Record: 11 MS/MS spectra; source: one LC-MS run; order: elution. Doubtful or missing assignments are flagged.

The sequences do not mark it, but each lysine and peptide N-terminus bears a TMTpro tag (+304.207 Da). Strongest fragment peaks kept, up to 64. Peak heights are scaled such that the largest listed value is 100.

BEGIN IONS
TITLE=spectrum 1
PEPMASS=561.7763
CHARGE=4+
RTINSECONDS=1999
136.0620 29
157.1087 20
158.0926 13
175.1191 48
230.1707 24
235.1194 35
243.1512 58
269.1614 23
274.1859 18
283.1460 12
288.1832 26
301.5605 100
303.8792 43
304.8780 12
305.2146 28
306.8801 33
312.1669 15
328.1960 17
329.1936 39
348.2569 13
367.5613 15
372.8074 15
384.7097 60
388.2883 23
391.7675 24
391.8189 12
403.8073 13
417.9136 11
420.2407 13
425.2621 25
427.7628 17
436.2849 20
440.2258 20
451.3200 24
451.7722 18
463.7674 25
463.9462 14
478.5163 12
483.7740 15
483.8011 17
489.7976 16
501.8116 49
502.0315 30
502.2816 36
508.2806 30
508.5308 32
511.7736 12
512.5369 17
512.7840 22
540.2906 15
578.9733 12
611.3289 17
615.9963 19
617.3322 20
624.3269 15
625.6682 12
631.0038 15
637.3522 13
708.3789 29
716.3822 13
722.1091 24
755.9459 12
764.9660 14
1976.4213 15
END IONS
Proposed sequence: NRPLS(ph)ARS(ph)EPADRPGR isolated at M+1 (0.90)
Molecular formula: C80[13C]7H150N30[15N]2O33P2; Order not fixed by the main ion series: N1-R2, P3-E9, P10-D12, P14-G15
Ion assignments: y1 +R 175.1191, y3 +PG 329.1936, y4²⁺ +R 243.1512, y7²⁺ +PAD 384.7097, b2²⁺ +NR 288.1832, y1-H2O 157.1087, y1-NH3 158.0926, y3-NH3 312.1669, y8-H2O²⁺ 440.2258, b3-NH3²⁺ 328.1960, b5-H3PO4²⁺ 427.7628, cleaved tag 305.2146

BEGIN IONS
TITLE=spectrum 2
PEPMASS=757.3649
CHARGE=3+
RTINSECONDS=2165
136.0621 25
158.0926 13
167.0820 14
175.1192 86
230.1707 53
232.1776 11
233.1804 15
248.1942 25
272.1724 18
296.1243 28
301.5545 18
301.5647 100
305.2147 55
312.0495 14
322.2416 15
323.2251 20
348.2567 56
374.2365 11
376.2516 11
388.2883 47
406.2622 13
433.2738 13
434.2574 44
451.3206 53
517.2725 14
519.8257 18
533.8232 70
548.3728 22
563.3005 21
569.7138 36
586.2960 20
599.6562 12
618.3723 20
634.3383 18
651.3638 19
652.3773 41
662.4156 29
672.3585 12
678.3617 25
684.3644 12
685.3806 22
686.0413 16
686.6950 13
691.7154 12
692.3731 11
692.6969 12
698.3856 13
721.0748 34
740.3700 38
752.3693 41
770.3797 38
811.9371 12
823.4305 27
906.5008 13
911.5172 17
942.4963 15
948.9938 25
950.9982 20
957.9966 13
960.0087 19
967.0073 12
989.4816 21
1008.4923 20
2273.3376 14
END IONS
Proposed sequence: EEAKPAS(ph)PSS(ph)VQDR isolated at M+1 (0.85); EEAKPAS(ph)PS(ph)SVQDR isolated at M+1 (0.05)
Molecular formula: C77[13C]14H153N21[15N]4O37P2; Order not fixed by the main ion series: P5-S10, V11-D13
Ion assignments, taking the likeliest candidate: y1 +R 175.1192, y4 +VQD 517.2725, b1 +E 434.2574, b2 +E 563.3005, b3 +A 634.3383, b4²⁺ +K 533.8232, y1-NH3 158.0926, y5-H3PO4 586.2960, y7-H3PO4 770.3797, b7-H3PO4²⁺ 652.3773, a1 406.2622, cleaved tag 305.2147

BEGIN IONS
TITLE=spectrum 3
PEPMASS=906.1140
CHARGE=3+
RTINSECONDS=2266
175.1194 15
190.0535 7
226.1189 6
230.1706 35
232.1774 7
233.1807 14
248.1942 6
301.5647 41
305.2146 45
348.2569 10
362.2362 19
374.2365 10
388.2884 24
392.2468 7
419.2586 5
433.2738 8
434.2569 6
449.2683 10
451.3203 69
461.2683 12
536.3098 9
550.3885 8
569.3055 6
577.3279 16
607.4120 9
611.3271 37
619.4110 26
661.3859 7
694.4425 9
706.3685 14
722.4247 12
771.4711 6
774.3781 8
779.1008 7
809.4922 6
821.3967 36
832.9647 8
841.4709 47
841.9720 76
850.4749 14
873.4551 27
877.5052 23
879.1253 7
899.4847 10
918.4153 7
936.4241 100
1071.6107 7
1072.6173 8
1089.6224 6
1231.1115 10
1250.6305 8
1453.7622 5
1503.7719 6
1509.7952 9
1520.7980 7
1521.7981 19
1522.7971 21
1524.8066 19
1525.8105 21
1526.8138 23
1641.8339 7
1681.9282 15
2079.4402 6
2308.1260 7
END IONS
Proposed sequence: GSQEDDPAASQRPPS(ph)NSGVK isolated at M+1 (0.70); GSQEDDPAAS(ph)QRPPSNSGVK isolated at M+1 (0.15); GSQEDDPAASQRPPSNS(ph)GVK isolated at M+1 (0.10)
Ion assignments, taking the likeliest candidate: y1 +K 451.3203, y2 +V 550.3885, y3 +G 607.4120, y4 +S 694.4425, y10 1453.7622, b1 +G 362.2362, b2 +S 449.2683, b3 +Q 577.3279, b4 +E 706.3685, b5 +D 821.3967, b6 +D 936.4241, y6-H3PO4 877.5052, y8-H3PO4 1071.6107, y8-H3PO4²⁺ 536.3098, y14-H3PO4 1681.9282, y14-H3PO4²⁺ 841.4709, b6-H2O 918.4153, int PAASQR 611.3271, cleaved tag 305.2146, y14-H3PO4²⁺ iso1 841.9720, y8-H3PO4 iso1 1072.6173

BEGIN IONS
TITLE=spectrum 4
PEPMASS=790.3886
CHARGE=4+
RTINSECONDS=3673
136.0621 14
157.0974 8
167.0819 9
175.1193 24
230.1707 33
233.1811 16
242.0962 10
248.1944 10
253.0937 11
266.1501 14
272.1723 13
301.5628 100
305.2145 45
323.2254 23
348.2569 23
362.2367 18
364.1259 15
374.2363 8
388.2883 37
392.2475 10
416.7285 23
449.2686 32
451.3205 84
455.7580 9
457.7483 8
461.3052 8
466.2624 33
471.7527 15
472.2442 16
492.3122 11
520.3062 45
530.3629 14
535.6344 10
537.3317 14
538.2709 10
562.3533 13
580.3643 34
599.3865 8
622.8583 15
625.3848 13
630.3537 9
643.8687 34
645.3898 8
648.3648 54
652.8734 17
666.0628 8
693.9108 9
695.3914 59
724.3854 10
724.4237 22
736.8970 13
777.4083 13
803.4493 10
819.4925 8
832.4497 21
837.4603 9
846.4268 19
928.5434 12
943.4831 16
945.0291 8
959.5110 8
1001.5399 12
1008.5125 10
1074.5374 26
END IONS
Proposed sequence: GSAQES(ph)LDT(ph)ISPKN(deam)QHDEK isolated at M+1 (0.70); GSAQES(ph)LDT(ph)ISPKNQ(deam)HDEK isolated at M+1 (0.15)
Ion assignments, taking the likeliest candidate: y1 +K 451.3205, y2 +E 580.3643, y3 +D 695.3914, y4 +H 832.4497, y4²⁺ 416.7285, y6²⁺ +N(deam)Q 538.2709, y8³⁺ +PK 535.6344, b1 +G 362.2367, b2 +S 449.2686, b3 +A 520.3062, b4 +Q 648.3648, b5 +E 777.4083, y2-H2O 562.3533, y5-NH3 943.4831, y5-H2O²⁺ 471.7527, y5-NH3²⁺ 472.2442, y9-H2O²⁺ 837.4603, b4-H2O 630.3537, b6-H3PO4 846.4268, b7-H3PO4 959.5110, b8-H3PO4 1074.5374, a3 492.3122, int HD 253.0937, int PK 530.3629, int PKN(deam) 645.3898, cleaved tag 305.2145

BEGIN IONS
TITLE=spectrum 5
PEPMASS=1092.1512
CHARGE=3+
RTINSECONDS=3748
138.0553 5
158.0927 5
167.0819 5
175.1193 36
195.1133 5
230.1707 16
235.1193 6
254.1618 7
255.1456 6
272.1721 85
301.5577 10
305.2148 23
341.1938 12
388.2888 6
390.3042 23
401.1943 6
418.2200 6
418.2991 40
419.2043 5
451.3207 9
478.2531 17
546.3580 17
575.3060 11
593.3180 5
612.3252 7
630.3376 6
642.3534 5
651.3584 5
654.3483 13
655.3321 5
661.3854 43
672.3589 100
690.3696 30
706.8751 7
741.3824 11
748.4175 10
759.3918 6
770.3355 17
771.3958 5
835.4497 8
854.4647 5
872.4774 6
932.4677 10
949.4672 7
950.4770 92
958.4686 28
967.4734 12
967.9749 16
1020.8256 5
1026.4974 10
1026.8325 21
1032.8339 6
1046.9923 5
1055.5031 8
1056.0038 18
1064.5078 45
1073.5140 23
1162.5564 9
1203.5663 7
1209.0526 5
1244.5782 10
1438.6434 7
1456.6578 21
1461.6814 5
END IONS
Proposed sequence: LQDSSDPDT(ph)GSEEEVSSRLSPPHS(ph)PR isolated at M+1 (0.40); LQDSSDPDTGS(ph)EEEVSSRLSPPHS(ph)PR isolated at M+1 (0.40); LQDSSDPDTGSEEEVS(ph)SRLSPPHS(ph)PR isolated at M+1 (0.05); LQDSSDPDTGSEEEVSS(ph)RLSPPHS(ph)PR isolated at M+1 (0.05)
Ion assignments, taking the likeliest candidate: y1 +R 175.1193, y2 +P 272.1721, y6 770.3355, b1 +L 418.2991, b2 +Q 546.3580, b3 +D 661.3854, b4 +S 748.4175, b5 +S 835.4497, b6 +D 950.4770, b8 +PD 1162.5564, y1-NH3 158.0927, y2-H2O 254.1618, y2-NH3 255.1456, y3-H3PO4 341.1938, y4-H3PO4 478.2531, y5-H3PO4 575.3060, y6-H3PO4 672.3589, y7-H3PO4 759.3918, y8-H3PO4 872.4774, y12-H3PO4²⁺ 651.3584, b6-H2O 932.4677, b20-H3PO4²⁺ 1203.5663, a1 390.3042, int PP 195.1133, int PH 235.1193, int SPPH 419.2043, cleaved tag 305.2148

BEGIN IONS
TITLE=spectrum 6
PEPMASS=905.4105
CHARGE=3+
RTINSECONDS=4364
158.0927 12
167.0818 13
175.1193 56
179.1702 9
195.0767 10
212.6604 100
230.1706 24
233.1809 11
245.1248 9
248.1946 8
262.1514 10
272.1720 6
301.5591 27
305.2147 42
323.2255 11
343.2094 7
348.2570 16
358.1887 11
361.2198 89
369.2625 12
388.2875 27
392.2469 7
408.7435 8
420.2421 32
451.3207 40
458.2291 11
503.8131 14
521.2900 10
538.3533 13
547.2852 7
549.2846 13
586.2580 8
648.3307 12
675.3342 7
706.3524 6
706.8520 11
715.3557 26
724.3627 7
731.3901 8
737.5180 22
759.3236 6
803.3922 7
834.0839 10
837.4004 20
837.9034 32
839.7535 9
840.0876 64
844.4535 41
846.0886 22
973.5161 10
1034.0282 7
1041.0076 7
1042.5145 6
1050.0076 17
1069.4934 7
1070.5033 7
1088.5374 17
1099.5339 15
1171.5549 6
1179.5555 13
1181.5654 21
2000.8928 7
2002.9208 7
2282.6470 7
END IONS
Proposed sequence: DELS(ph)LEDSSRGES(ph)PVTADVSR isolated at M+1 (0.85)
Molecular formula: C98[13C]7H176N28[15N]2O49P2; Order not fixed by the main ion series: L3-S13, P14-V15, A17-D18
Ion assignments: y1 +R 175.1193, y2 +S 262.1514, y3 +V 361.2198, y5 +AD 547.2852, y6 +T 648.3307, y8 +PV 844.4535, b1 +D 420.2421, b2 +E 549.2846, y1-NH3 158.0927, y2-NH3 245.1248, y3-H2O 343.2094, y10-H3PO4 1042.5145, y11-H3PO4 1099.5339, y14-H3PO4²⁺ 715.3557, b4-H3PO4 731.3901, b6-H3PO4 973.5161, b7-H3PO4 1088.5374, b17-H3PO4²⁺ 1070.5033, a1 392.2469, a2 521.2900, cleaved tag 305.2147

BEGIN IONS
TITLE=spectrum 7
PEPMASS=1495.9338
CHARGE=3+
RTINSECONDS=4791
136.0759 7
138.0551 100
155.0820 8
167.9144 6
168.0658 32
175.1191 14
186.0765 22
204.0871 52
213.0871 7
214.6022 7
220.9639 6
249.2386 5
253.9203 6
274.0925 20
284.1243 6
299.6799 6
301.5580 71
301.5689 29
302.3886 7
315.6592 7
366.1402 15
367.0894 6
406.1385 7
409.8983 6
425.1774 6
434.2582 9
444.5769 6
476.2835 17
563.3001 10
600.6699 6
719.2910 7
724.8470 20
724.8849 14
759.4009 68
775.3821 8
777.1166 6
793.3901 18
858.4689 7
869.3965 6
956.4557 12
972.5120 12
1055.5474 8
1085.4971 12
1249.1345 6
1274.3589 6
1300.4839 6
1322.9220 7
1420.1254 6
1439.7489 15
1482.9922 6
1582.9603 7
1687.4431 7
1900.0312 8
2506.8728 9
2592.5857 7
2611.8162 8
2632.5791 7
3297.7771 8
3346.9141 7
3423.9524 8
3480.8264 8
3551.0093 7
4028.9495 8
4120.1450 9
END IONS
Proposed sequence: EETEYEYS(ph)GSEEEDDSHGEEGEPSS(ph)IM(ox)NVPGESTLR isolated at M+1 (0.10); EETEYEYS(ph)GSEEEDDSHGEEGEPS(ph)SIM(ox)NVPGESTLR isolated at M+1 (0.10); EETEYEYSGSEEEDDSHGEEGEPS(ph)S(ph)IM(ox)NVPGESTLR isolated at M+1 (0.10); EETEYEY(ph)SGSEEEDDSHGEEGEPSS(ph)IM(ox)NVPGESTLR isolated at M+1 (0.05)
Ion assignments, taking the likeliest candidate: y1 +R 175.1191, y4 +STL 476.2835, y7 +PGE 759.4009, y8 +V 858.4689, y9 +N 972.5120, b1 +E 434.2582, b2 +E 563.3001, b4 +TE 793.3901, b5 +Y 956.4557, b6 +E 1085.4971, y10-CH4SO 1055.5474, b4-H2O 775.3821, int GEP 284.1243, Y immonium 136.0759

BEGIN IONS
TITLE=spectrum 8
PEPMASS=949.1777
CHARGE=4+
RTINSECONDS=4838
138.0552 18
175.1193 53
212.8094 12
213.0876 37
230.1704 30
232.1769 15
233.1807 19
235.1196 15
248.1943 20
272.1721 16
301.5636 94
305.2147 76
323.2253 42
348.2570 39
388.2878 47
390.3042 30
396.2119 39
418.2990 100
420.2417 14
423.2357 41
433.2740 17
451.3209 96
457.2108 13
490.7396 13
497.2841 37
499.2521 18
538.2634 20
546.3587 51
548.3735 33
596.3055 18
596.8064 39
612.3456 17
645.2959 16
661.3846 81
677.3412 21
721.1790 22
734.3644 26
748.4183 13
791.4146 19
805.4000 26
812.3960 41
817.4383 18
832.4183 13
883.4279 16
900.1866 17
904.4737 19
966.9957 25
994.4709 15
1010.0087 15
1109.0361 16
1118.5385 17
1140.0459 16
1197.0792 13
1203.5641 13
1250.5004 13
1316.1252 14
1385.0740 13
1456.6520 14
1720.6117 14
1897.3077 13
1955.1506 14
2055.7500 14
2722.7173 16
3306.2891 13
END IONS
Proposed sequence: LQDSSDPDTGSEEEVSSRLS(ph)PPHS(ph)PRDFTR isolated at M+1 (0.40); LQDSS(ph)DPDTGSEEEVSSRLSPPHS(ph)PRDFTR isolated at M+1 (0.35)
Ion assignments, taking the likeliest candidate: y1 +R 175.1193, y3 +FT 423.2357, y4 +D 538.2634, y6 +PR 791.4146, y6²⁺ 396.2119, y10²⁺ 645.2959, b1 +L 418.2990, b2 +Q 546.3587, b3 +D 661.3846, b4 +S 748.4183, y5-NH3 677.3412, y8-H3PO4²⁺ 499.2521, y10-H3PO4²⁺ 596.3055, b5-H2O 817.4383, b20-H3PO4²⁺ 1203.5641, a1 390.3042, cleaved tag 305.2147, y10-H3PO4²⁺ iso1 596.8064

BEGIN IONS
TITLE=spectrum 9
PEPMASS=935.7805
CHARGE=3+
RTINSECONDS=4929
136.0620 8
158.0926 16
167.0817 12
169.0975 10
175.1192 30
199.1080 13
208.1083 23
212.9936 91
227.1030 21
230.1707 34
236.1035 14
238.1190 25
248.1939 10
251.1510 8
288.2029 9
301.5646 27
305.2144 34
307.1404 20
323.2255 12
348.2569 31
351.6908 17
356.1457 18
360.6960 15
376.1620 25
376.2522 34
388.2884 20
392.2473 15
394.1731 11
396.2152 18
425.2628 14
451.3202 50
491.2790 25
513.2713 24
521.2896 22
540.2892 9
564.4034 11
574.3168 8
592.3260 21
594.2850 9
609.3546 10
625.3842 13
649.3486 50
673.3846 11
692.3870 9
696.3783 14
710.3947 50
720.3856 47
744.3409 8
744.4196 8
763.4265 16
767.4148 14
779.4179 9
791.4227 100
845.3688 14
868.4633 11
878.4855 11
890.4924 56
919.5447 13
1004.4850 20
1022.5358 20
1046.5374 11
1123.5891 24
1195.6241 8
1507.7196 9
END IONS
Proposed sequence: ADTQAVSS(ph)PASLATGSVS(ph)PSTHLR isolated at M+1 (0.70); ADTQAVS(ph)SPASLATGSVS(ph)PSTHLR isolated at M+1 (0.15); ADTQAVSSPAS(ph)LATGSVS(ph)PSTHLR isolated at M+1 (0.10)
Ion assignments, taking the likeliest candidate: y1 +R 175.1192, y2 +L 288.2029, y3 +H 425.2628, y6 +PST 710.3947, b1 +A 376.2522, b2 +D 491.2790, b3 +T 592.3260, b4 +Q 720.3856, b5 +A 791.4227, b6 +V 890.4924, y1-NH3 158.0926, y6-H2O 692.3870, y7-H3PO4 779.4179, y8-H3PO4 878.4855, y10-H3PO4 1022.5358, y11-H3PO4 1123.5891, b3-H2O 574.3168, b8-H3PO4 1046.5374, a1 348.2569, a5 763.4265, cleaved tag 305.2144

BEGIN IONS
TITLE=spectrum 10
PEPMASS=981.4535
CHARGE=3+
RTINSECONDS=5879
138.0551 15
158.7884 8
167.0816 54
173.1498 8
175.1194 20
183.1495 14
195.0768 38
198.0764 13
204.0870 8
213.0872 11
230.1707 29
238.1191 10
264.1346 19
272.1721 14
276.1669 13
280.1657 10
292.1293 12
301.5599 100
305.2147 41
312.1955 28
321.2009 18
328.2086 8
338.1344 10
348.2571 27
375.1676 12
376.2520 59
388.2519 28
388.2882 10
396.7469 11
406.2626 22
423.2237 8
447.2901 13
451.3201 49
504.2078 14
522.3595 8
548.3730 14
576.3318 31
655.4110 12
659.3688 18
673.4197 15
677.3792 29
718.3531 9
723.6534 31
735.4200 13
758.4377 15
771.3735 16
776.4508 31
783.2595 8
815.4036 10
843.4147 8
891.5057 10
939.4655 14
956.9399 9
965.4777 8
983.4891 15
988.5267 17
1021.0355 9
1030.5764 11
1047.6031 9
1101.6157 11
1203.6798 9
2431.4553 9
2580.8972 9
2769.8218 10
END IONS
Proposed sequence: AAETVPDLPS(ph)PPTEAPAPASNTS(ph)TR isolated at M+1 (0.30); AAETVPDLPS(ph)PPTEAPAPAS(ph)NTSTR isolated at M+1 (0.25); AAETVPDLPS(ph)PPTEAPAPASNT(ph)STR isolated at M+1 (0.10); AAETVPDLPSPPT(ph)EAPAPASNTS(ph)TR isolated at M+1 (0.05)
Ion assignments, taking the likeliest candidate: y1 +R 175.1194, y2 +T 276.1669, b1 +A 376.2520, b2 +A 447.2901, b3 +E 576.3318, b4 +T 677.3792, b5 +V 776.4508, b7 +PD 988.5267, b8 +L 1101.6157, y7-H3PO4 718.3531, y8-H3PO4 815.4036, y10-H3PO4 983.4891, b4-H2O 659.3688, b5-H2O 758.4377, a1 348.2571, int PDLP 423.2237, cleaved tag 305.2147

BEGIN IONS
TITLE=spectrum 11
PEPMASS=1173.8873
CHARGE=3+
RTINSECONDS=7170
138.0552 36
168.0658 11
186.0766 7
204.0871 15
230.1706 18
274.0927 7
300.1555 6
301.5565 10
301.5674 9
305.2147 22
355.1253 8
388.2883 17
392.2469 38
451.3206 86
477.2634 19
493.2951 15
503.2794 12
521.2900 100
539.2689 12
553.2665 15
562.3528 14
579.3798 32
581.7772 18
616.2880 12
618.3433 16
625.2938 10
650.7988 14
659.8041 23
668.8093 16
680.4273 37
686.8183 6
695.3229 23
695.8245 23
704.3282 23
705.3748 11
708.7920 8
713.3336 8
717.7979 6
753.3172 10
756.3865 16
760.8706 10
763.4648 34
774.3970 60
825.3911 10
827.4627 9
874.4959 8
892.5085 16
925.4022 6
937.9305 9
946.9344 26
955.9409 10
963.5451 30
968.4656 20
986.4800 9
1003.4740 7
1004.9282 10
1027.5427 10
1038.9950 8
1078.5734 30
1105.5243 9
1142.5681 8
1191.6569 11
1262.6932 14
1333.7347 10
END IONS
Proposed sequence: SEPSS(ph)PDHGSSAIEQDLAALDAEM(ox)TQK isolated at M+1 (0.95)
Molecular formula: C131[13C]14H235N34[15N]4O58PS; Order not fixed by the main ion series: S5-D16, L17-L20, A22-E23
Ion assignments: y1 +K 451.3206, y2 +Q 579.3798, y3 +T 680.4273, y4 +M(ox) 827.4627, y6 +AE 1027.5427, y7 +D 1142.5681, b1 +S 392.2469, b2 +E 521.2900, b3 +P 618.3433, b4 +S 705.3748, b16²⁺ 1004.9282, y2-NH3 562.3528, y4-CH4SO 763.4648, y5-CH4SO 892.5085, y6-CH4SO 963.5451, y7-CH4SO 1078.5734, y8-CH4SO 1191.6569, y9-CH4SO 1262.6932, y10-CH4SO 1333.7347, b2-H2O 503.2794, b5-H3PO4 774.3970, b7-H3PO4 986.4800, b11-H2O²⁺ 717.7979, b12-H3PO4²⁺ 713.3336, b12-H2O²⁺ 753.3172, b16-H3PO4²⁺ 955.9409, a2 493.2951, int DLA 300.1555, cleaved tag 305.2147

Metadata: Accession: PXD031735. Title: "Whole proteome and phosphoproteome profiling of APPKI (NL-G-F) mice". Sample species: Mus musculus. The sample: material: brain. Enzyme used for proteolysis: trypsin. Instrument: Q Exactive HF, HCD.